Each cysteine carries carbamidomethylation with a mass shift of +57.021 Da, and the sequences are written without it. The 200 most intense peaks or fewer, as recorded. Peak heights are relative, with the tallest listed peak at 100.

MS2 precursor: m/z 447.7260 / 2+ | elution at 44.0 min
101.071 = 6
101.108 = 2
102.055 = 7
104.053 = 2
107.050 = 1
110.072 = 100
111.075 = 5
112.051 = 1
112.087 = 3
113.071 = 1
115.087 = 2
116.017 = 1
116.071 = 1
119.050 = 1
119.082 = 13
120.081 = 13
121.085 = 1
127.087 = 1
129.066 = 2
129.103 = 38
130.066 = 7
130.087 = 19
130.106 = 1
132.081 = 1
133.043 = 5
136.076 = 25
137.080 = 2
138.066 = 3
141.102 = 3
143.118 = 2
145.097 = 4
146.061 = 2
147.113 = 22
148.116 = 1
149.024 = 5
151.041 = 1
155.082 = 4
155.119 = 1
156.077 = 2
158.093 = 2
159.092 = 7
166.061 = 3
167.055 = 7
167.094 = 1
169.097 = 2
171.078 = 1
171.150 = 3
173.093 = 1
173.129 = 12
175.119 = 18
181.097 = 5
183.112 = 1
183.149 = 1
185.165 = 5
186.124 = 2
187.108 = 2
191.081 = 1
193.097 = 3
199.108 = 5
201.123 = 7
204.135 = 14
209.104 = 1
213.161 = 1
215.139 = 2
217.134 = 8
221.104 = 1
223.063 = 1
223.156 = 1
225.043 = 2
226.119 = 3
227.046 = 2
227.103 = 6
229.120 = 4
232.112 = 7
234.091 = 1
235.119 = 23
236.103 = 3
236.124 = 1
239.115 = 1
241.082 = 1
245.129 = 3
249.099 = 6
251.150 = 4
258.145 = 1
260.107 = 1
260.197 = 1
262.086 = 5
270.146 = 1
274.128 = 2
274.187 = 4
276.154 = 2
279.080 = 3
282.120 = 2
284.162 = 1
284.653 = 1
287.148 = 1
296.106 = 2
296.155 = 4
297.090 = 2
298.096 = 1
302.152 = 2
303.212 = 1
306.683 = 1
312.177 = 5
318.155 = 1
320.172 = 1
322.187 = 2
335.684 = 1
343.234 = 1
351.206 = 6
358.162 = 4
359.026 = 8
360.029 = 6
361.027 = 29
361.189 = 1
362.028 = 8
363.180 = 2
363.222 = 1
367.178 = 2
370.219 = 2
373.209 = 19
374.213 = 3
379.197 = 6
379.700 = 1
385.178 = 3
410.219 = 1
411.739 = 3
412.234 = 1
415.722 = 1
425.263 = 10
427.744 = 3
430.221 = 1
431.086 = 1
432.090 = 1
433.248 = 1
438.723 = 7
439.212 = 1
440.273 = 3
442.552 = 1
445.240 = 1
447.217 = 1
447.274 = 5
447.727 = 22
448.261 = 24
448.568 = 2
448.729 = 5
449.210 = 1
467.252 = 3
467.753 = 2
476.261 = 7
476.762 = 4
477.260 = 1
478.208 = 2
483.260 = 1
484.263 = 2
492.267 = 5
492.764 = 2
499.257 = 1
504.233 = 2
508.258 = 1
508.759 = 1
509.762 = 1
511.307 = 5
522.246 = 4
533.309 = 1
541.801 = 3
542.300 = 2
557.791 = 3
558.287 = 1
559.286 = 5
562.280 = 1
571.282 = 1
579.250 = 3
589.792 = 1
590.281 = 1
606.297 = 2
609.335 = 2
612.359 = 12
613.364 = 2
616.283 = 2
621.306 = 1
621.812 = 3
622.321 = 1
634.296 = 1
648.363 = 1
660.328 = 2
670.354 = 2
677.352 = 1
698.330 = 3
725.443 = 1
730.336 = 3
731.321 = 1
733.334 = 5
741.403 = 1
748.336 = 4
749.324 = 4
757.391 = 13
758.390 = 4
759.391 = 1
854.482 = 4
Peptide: HPTWPQ(deam)K [99%]
Modifications: deamidation on Q6
Theoretical neutral mass: 893.4396 Da
Error: -2.4 ppm
Intensity explained: 36%
Cleavages seen: 6 of 6
Protein's organism: Homo sapiens
Observed mass: 893.437 Da
Residues whose order the peaks leave open: none
Fragment assignments: 110.07 imm(H), 129.10 y1-H2O, 235.12 b2, 447.73 precursor++, 147.11 y1, 373.21 y3, 130.09 y1-NH3, 757.39 y6, 159.09 imm(W), 438.72 precursor-H2O++, 379.20 y6++, 111.08 imm(H) M+1, 559.29 y4, 522.25 b4, 758.39 y6 M+1, 748.34 b6, 730.34 b6-H2O, 374.21 y3 M+1, 276.15 y2, 660.33 y5, 101.11 imm(K), 504.23 b4-H2O, 258.15 y2-H2O, 759.39 y6 M+2, 130.11 y1-H2O M+1, 236.12 b2 M+1, 439.21 precursor-NH3++, 318.16 b3-H2O, 379.70 y6++ M+1, 731.32 b6-NH3, 148.12 y1 M+1

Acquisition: The origin of the sample is Homo sapiens. Fragmentation type: HCD.